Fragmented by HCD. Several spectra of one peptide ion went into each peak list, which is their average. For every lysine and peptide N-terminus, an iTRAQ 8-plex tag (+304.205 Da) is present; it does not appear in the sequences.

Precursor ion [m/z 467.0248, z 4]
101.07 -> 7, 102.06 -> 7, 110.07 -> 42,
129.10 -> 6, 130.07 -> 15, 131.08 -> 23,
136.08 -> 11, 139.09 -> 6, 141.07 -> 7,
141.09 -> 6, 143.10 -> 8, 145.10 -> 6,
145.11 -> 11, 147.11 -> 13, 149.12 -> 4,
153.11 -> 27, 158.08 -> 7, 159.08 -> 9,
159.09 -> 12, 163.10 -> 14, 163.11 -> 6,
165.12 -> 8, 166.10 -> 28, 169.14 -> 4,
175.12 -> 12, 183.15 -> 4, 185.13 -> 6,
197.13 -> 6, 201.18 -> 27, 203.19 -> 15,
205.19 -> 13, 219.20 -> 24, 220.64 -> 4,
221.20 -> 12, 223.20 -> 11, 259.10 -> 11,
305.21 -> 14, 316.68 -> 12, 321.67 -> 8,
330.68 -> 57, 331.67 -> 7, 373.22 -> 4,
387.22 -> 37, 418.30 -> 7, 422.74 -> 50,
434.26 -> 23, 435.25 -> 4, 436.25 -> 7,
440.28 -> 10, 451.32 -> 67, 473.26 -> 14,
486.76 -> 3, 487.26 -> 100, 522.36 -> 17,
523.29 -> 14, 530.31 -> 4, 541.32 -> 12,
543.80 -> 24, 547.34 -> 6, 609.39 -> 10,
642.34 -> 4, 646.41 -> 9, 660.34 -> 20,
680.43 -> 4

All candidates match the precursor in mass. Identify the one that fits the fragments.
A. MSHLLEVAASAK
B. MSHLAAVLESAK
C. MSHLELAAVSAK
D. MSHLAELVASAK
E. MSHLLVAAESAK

Candidate D.

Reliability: 0.99
Fragment ions: 451.32 is y1, 522.36 is y2, 609.39 is y3, 680.43 is y4, 436.25 is b1, 523.29 is b2, 660.34 is b3, 330.68 is b3 2+, 387.22 is b4 2+, 422.74 is b5 2+, 487.26 is b6 2+, 543.80 is b7 2+, 642.34 is b3-H2O, 321.67 is b3-H2O 2+, 131.08 is AS-CO internal, 141.07 is AS-H2O internal, 159.08 is AS internal, 185.13 is LA internal, 102.06 is immonium E, 110.07 is immonium H, 305.21 is intact tag